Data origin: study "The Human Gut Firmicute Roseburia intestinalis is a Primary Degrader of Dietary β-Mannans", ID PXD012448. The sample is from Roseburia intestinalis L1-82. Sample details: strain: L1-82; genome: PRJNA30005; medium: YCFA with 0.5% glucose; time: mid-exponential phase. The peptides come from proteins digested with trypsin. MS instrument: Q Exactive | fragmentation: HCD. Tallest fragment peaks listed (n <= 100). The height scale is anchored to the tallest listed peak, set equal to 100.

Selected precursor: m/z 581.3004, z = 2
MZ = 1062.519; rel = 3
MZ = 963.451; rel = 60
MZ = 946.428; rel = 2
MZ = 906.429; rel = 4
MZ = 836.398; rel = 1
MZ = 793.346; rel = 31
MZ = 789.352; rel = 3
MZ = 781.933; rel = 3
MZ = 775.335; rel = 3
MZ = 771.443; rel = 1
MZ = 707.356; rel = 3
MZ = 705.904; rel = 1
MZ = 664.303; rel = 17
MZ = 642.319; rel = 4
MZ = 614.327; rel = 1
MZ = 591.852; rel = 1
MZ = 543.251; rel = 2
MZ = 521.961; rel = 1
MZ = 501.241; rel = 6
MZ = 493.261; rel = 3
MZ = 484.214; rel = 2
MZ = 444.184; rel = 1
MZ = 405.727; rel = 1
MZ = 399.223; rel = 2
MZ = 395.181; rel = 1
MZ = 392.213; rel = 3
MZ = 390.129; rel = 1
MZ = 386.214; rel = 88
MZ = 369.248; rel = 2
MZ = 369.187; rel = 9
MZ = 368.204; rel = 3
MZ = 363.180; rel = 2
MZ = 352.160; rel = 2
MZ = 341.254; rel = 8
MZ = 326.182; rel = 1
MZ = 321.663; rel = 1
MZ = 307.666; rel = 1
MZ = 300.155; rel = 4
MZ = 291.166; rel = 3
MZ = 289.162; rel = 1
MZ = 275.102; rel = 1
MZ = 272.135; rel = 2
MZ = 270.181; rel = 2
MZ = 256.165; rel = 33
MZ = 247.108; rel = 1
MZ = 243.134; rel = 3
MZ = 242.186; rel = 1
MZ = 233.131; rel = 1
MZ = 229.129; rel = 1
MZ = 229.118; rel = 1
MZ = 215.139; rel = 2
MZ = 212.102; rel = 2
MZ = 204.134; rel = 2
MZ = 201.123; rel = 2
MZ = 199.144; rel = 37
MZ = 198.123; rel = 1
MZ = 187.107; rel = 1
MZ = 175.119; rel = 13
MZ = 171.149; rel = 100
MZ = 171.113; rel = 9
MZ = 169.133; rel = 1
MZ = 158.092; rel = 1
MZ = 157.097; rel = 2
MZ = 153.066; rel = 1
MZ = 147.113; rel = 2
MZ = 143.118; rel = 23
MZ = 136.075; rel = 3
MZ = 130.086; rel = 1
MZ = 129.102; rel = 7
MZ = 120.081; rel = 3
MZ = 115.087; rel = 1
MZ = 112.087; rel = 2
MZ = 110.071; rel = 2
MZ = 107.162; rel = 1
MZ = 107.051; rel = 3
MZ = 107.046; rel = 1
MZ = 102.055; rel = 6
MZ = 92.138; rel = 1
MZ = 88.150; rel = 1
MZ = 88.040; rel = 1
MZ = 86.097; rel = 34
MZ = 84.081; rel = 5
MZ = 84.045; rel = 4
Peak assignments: 84.045 Imm-E-H2O, 86.097 Imm-L/I, 88.040 Imm-D, 102.055 Imm-E, 112.087 Imm-R-NH3, 129.102 int VG-CO, 136.075 Imm-Y, 143.118 int GI-CO, 157.097 int VG, 158.092 y1-NH3, 171.113 int GI, 171.149 a2, 175.119 y1, 199.144 b2, 212.102 int PN, 215.139 int IE-CO, 243.134 int IE, 256.165 b3, 270.181 int VGI, 272.135 y2-NH3, 289.162 y2, 300.155 int GIE, 341.254 a4, 368.204 y3-H2O, 369.187 y3-NH3, 369.248 b4, 386.214 y3, 399.223 int VGIE, 484.214 y4-NH3, 501.241 y4, 664.303 y5, 775.335 y6-H2O, 793.346 y6, 906.429 y7, 946.428 y8-NH3, 963.451 y8, 1062.519 y9
Top hit: VVGIEYDPNR
Certainty: 99%
Modified residues: none
Error: +3.1 ppm
Intensity explained: 87%
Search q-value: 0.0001
Source protein: Large ribosomal subunit protein uL2 (rplB, A0AAQ2UFK4)
Protein's organism: Roseburia intestinalis
Measured neutral mass: 1160.586 Da
Order taken from the database: none
Apparently also in the isolation window: DGDRVVM[+15.9949]IEDVTTSGK (3+, m/z 579.95): 147.113 y1, 204.134 y2, 291.166 y3, 392.213 y4, 444.184 b4, 493.261 y5, 543.251 b5, 642.319 b6, 707.356 y7, 789.352 b7, 836.398 y8